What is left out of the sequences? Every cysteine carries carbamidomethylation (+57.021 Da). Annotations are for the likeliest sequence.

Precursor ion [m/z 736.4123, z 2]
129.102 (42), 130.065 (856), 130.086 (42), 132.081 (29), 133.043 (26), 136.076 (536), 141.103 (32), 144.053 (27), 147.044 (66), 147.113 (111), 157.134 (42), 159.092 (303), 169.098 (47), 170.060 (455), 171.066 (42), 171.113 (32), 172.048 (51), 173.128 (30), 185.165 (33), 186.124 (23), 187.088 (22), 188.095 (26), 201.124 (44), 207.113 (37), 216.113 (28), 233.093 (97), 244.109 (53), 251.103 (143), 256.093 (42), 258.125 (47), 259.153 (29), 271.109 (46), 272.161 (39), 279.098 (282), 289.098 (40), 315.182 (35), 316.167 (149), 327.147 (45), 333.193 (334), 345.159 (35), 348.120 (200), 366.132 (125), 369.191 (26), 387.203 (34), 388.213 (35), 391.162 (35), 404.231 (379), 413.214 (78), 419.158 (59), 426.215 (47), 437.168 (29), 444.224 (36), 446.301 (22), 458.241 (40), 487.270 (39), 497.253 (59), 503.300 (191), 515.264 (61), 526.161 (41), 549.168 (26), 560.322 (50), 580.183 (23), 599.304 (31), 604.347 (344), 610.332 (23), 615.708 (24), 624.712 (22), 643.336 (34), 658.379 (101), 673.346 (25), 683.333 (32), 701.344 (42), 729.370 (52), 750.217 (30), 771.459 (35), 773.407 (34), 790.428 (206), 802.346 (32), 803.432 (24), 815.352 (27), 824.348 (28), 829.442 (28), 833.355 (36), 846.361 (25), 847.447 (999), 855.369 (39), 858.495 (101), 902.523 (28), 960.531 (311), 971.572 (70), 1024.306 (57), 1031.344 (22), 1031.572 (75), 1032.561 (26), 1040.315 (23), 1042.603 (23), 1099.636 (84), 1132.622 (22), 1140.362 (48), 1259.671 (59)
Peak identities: y1 +K at 147.113 | y4 +SVL at 446.301 | y6 +PD at 658.379 | y7 +L at 771.459 | y8 +S at 858.495 | y9 +L at 971.572 | y10 +A at 1042.603 | y11 +G at 1099.636 | y12 +C at 1259.671 | y1-H2O at 129.102 | y1-NH3 at 130.086 | a2 at 185.165 | immonium C(cam) at 133.043
Likeliest peptide: VLCGALSLPDSVLK, 90%
Modified residues: only the fixed ones | Chemical formula: C65H114N16O20S | Calculated mass: 1470.8116 Da | Error: -1.1 ppm | Bonds covered: 9 of 13 | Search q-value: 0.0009 | Observed mass: 1470.810 Da

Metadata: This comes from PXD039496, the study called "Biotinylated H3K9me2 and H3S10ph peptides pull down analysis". The sample was sourced from Mus musculus. The sample: strain: EGFP-SSC cell line; material: spermatogonial stem cell lysate; treatment: H3S10ph peptide bait; time: 48 h differentiation co-culture; extract: biotin-streptavidin peptide pull-down, on-bead digest. The protease here was trypsin. Acquired on Orbitrap Fusion Lumos. Multiply charged fragments may be listed at their singly charged m/z, since the data were charge-deconvoluted.